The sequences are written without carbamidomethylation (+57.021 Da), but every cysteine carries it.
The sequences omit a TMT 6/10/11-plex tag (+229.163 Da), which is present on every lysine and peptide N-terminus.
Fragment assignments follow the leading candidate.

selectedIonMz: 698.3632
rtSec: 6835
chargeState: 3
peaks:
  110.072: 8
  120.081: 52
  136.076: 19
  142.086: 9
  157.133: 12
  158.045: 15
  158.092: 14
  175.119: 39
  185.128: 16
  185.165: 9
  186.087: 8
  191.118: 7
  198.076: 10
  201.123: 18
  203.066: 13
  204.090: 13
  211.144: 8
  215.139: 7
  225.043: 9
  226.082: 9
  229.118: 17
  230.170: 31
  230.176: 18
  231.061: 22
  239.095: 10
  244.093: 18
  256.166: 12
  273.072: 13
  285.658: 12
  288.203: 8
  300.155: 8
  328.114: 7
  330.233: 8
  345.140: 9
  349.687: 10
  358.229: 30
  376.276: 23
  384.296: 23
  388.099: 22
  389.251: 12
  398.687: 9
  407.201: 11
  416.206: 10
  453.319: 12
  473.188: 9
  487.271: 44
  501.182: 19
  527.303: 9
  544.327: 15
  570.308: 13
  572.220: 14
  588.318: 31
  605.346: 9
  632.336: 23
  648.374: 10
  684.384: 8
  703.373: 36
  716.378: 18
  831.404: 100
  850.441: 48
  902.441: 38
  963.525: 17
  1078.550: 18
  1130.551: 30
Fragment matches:
- y1 +R, 175.119
- y2 +L, 288.203
- y3 +T, 389.251
- y5 +NE, 632.336
- y6 +A, 703.373
- y7 +F, 850.441
- y8 +I, 963.525
- y9 +D, 1078.550
- b1 +Q, 358.229
- b2 +E, 487.271
- b3 +T, 588.318
- b4 +Q, 716.378
- b5 +D, 831.404
- b6 +A, 902.441
- b8 +LD, 1130.551
- y1-17, 158.092
- b3-18, 570.308
- a1, 330.233
- internal AL-28, 157.133
- internal AL, 185.128
- internal AN, 186.087
- internal LD-28, 201.123
- internal TL, 215.139
- internal LD, 229.118
- internal QD, 244.093
- internal DAL, 300.155
- internal TQD, 345.140
- Imm-F, 120.081
- tag ion, 230.170
Candidate: QETQDALDIFANETLR [confident]
Modifications: only the fixed ones; Error: +1.8 ppm; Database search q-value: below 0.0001; Protein's organism: Homo sapiens; Residues whose order the peaks leave open: N12-E13

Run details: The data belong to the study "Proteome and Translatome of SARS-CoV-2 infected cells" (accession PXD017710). Material from Homo sapiens was analysed. The sample: run type: fraction series; material: cells; fraction: 2. Cleavage enzyme: trypsin. The fragmentation method was HCD, and the measurements were made on Q Exactive HF.